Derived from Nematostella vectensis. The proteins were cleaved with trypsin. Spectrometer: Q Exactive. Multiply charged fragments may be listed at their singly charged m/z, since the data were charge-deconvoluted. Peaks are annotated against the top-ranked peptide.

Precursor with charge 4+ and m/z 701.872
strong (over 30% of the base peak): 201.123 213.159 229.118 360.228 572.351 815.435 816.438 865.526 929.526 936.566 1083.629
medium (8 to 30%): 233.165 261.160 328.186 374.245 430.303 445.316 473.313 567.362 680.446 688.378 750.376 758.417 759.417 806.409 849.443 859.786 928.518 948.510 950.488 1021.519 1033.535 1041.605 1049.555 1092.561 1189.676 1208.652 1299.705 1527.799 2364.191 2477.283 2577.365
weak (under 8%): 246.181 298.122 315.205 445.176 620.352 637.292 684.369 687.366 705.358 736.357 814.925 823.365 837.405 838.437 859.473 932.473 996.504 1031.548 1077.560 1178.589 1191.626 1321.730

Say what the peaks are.
246.181 = y2 +VK | 430.303 = y4 +AI | 567.362 = y5 +H | 680.446 = y6 +I | 865.526 = y8 +GQ | 936.566 = y9 +A | 1083.629 = y10 +F | 1299.705 = y12 +SE | 1527.799 = y14 +PM | 814.925 = y15(2+) +T | 2364.191 = y22 | 2477.283 = y23 +L | 229.118 = b2 +VE | 328.186 = b3 +V | 1077.560 = b10 | 806.409 = y15-NH3(2+) | 201.123 = a2 | 445.176 = internal PMSE

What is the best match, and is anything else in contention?
VEVLAEEAHVVTPMSEFAGQIHAIVK [high]

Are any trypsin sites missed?
It has none.

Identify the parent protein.
Vitellogenin (NEMVEDRAFT_v1g205229, A7S177), residues 309 to 334.